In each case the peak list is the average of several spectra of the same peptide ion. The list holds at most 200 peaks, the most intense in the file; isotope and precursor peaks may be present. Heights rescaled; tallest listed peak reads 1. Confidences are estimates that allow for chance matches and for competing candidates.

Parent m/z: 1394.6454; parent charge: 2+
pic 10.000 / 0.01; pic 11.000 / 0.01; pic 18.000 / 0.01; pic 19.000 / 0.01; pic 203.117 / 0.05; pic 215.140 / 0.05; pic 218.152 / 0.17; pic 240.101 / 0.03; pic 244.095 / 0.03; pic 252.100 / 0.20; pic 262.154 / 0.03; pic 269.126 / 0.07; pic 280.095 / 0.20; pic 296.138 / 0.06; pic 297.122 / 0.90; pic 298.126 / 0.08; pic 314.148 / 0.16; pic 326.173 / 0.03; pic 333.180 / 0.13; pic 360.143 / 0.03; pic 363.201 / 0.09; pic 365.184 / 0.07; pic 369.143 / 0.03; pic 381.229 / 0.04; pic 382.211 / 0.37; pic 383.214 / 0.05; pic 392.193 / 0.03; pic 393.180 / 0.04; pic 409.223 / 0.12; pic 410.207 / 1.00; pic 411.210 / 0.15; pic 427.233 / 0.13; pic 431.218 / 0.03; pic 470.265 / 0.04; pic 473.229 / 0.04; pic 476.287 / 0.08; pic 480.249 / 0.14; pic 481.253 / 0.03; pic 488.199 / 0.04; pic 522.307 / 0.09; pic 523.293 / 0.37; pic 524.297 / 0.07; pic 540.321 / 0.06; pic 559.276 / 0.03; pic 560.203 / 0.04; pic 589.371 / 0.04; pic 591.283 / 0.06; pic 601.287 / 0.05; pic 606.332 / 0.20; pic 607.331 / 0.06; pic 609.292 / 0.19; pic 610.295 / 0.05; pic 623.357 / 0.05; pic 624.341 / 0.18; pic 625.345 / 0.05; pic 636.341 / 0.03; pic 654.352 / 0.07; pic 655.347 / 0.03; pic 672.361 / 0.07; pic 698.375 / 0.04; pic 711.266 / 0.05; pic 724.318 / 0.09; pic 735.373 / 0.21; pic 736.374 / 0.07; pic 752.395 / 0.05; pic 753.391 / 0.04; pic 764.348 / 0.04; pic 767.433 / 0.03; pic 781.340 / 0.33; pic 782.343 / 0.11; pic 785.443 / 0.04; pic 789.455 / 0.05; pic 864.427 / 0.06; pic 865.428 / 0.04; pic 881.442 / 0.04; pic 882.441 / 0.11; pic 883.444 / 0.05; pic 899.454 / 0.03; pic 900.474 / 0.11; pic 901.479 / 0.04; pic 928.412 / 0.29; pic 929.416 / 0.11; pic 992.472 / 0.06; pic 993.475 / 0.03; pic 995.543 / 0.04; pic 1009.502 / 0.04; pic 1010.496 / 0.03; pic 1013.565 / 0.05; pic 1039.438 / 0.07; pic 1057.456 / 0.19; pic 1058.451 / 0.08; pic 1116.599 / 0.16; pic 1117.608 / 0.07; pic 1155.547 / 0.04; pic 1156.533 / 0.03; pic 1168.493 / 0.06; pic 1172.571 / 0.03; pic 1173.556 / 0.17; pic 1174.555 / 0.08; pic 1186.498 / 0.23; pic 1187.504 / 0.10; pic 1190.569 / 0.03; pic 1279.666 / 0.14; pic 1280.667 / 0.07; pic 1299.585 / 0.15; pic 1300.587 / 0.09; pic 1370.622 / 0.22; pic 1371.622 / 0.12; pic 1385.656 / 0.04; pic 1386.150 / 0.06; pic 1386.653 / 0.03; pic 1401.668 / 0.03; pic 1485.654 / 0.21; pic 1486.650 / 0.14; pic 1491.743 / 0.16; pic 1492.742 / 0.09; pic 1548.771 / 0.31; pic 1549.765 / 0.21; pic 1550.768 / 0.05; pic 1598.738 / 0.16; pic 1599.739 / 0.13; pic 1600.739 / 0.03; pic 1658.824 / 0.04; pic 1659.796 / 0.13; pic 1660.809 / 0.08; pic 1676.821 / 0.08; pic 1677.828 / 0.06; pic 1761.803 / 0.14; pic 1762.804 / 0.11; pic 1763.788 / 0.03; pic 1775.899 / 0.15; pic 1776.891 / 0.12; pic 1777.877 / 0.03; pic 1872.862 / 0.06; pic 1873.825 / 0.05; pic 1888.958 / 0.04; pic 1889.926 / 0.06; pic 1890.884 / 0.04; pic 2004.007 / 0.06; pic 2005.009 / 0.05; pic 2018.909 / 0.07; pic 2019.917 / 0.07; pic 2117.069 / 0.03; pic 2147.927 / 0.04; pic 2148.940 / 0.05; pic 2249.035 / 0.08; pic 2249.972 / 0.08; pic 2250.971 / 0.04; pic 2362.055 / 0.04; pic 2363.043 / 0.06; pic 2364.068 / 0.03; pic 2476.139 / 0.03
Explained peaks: 218.152 y2; 333.180 y3; 480.249 y4; 609.292 y5; 724.318 y6; 781.340 y7; 928.412 y8; 1057.456 y9; 1186.498 y10; 1299.585 y11; 1370.622 y12; 1485.654 y13; 1598.738 y14; 1761.803 y15; 2018.909 y17; 2147.927 y18; 2362.055 y20; 314.148 b2; 427.233 b3; 540.321 b4; 899.454 b7; 1190.569 b9; 591.283 y5-H2O; 1039.438 y9-H2O; 1168.493 y10-H2O; 296.138 b2-H2O; 297.122 b2-NH3; 409.223 b3-H2O; 410.207 b3-NH3; 522.307 b4-H2O; 523.293 b4-NH3; 623.357 b5-H2O; 624.341 b5-NH3; 752.395 b6-H2O; 881.442 b7-H2O; 1009.502 b8-H2O; 1172.571 b9-H2O; 1173.556 b9-NH3; 1401.668 b11-NH3; 1385.656 prec-H2O++; 215.140 int LT; 360.143 int TEE; 473.229 int LTEE; 488.199 int TEEQ; 298.126 b2-NH3 isotope; 411.210 b3-NH3 isotope; 481.253 y4 isotope; 524.297 b4-NH3 isotope; 610.295 y5 isotope; 625.345 b5-NH3 isotope; 753.391 b6-H2O isotope; 782.343 y7 isotope; 929.416 y8 isotope; 1010.496 b8-H2O isotope; 1058.451 y9 isotope; 1174.555 b9-NH3 isotope; 1187.504 y10 isotope; 1300.587 y11 isotope; 1371.622 y12 isotope; 1386.150 prec-H2O++ isotope; 1386.653 prec-H2O++ 2nd isotope; 1486.650 y13 isotope; 1599.739 y14 isotope; 1600.739 y14 2nd isotope; 1762.804 y15 isotope; 1763.788 y15 2nd isotope; 2019.917 y17 isotope; 2148.940 y18 isotope; 2363.043 y20 isotope; 2364.068 y20 2nd isotope
Peptide: [+57.0215]-QQILTEEQYLDALEEFGDEFDAK, probability 0.99
Calculated mass: 2787.2763 Da | Bonds covered: 20 of 22 | From protein: DNA-directed RNA polymerase subunit beta' (rpoC, P0A8T7) | Location: 157-179 | Species: Escherichia coli

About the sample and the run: The sample analysed here came from Escherichia coli. How were the ions fragmented? By HCD.